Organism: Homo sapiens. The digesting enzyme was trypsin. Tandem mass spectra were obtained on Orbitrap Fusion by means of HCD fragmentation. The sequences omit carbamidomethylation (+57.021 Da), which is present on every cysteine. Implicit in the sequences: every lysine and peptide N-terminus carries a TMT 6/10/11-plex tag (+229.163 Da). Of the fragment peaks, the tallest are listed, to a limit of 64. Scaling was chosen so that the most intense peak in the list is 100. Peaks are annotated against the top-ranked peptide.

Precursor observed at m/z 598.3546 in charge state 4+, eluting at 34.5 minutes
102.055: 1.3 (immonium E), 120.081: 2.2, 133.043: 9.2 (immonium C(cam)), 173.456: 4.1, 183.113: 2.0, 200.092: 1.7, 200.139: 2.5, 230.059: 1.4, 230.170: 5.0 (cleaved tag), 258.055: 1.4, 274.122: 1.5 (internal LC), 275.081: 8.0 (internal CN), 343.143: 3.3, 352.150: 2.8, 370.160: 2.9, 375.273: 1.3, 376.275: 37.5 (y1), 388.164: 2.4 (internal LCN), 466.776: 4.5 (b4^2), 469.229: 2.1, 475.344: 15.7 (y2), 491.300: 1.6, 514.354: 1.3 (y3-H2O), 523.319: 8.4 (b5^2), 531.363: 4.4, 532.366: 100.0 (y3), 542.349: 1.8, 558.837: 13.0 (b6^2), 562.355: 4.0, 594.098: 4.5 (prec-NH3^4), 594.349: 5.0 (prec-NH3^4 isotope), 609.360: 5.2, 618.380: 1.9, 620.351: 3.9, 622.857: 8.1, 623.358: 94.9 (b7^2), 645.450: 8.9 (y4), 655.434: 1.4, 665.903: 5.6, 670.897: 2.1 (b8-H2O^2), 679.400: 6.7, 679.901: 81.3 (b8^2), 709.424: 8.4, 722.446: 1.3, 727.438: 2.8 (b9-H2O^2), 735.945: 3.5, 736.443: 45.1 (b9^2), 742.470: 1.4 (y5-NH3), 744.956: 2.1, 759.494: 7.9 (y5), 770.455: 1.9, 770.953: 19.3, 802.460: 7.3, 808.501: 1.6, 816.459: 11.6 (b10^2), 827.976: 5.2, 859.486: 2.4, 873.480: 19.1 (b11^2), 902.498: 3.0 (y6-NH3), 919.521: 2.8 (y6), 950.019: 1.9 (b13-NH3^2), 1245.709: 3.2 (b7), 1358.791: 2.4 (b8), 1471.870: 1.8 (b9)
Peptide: SKEEIAEILCNIGVK
ID confidence: 0.99
Molecular formula: C97[13C]12H187N22[15N]3O31S
Error: +1.4 ppm
Matched intensity: 80%
Bonds covered: 11 of 14
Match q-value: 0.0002
Residues whose order the peaks leave open: S1-E4